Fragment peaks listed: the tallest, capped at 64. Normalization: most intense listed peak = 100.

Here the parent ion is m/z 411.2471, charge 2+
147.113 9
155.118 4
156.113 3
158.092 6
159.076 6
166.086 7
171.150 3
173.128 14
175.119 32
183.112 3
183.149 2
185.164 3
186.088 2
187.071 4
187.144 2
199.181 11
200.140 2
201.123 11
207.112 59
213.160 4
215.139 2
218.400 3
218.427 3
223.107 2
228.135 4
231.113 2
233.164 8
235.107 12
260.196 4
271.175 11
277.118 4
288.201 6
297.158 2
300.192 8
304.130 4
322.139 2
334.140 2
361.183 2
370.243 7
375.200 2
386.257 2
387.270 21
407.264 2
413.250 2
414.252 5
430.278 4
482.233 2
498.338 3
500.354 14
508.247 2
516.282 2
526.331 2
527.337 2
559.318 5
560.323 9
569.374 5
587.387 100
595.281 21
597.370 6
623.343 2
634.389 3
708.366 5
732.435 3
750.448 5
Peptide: AYSIVIR
Posterior probability: 99%
Modifications: none
Formula: C38H64N10O10
Error: -1.3 ppm
Explained intensity: 66%
Bond coverage: 6 of 6
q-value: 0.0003
Protein match: E3 ubiquitin-protein ligase UBR5 (UBR5, O95071)
Observed mass: 820.480 Da
Order not shown by the fragments: none
Fragment matches: y1-17 (158.092) | SI-28 internal (173.128) | y1 (175.119) | SI-18 internal (183.112) | IV-28 internal (185.164) | SI internal (201.123) | a2 (207.112) | IV internal (213.160) | b2 (235.107) | y2-17 (271.175) | y2 (288.201) | SIV internal (300.192) | b3-18 (304.130) | b3 (322.139) | y3-17 (370.243) | y3 (387.270) | y4 (500.354) | b5-18 (516.282) | y5-18 (569.374) | y5 (587.387) | y6-18 (732.435) | y6 (750.448)

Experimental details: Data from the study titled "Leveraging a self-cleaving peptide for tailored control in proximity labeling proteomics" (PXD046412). Taxon: Homo sapiens. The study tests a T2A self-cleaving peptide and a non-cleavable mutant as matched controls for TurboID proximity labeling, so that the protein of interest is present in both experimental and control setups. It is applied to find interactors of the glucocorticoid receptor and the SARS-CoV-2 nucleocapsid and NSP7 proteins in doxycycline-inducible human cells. Protein digestion was performed with trypsin. Instrument of acquisition: Q Exactive HF. Fragments with a clear isotope pattern were recalculated as singly charged ions.